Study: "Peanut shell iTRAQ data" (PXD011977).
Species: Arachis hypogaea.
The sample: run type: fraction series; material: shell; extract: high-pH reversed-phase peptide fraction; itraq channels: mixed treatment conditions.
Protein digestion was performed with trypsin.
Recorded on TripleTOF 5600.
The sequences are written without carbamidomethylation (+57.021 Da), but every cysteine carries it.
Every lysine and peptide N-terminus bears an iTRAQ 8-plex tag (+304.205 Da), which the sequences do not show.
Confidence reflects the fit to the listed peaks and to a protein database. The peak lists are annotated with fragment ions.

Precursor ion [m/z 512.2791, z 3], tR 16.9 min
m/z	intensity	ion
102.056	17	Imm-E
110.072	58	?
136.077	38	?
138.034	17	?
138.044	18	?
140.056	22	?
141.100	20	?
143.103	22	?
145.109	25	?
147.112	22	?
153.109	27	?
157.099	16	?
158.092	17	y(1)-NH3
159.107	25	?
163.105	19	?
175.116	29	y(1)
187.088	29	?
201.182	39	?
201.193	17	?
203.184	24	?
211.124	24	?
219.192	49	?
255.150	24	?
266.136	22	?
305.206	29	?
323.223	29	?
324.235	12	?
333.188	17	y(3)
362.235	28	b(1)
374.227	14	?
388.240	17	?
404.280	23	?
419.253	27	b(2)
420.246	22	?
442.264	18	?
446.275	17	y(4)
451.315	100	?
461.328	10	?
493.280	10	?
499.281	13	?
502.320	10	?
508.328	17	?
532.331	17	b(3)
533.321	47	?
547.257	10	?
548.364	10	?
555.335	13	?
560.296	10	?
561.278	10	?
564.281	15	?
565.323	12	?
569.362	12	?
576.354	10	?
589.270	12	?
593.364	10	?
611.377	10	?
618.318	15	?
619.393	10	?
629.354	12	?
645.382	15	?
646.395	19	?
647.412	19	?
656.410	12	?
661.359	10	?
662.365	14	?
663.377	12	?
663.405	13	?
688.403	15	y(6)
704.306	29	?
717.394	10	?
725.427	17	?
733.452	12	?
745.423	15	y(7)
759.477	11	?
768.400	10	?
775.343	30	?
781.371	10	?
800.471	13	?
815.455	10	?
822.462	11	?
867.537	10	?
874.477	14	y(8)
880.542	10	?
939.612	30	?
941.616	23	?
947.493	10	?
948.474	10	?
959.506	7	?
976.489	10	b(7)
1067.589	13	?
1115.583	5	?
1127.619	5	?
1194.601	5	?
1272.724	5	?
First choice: GGIEEGEIIASR
How sure: fairly confident
Molecular formula: C58[13C]7H111N18[15N]O23; Monoisotopic mass: 1533.8305 Da; Precursor mass error: -9.8 ppm; Backbone bonds with an ion: 10 of 11; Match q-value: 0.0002; Protein's organism: Arachis hypogaea; Stretches of unproven order: A10-S11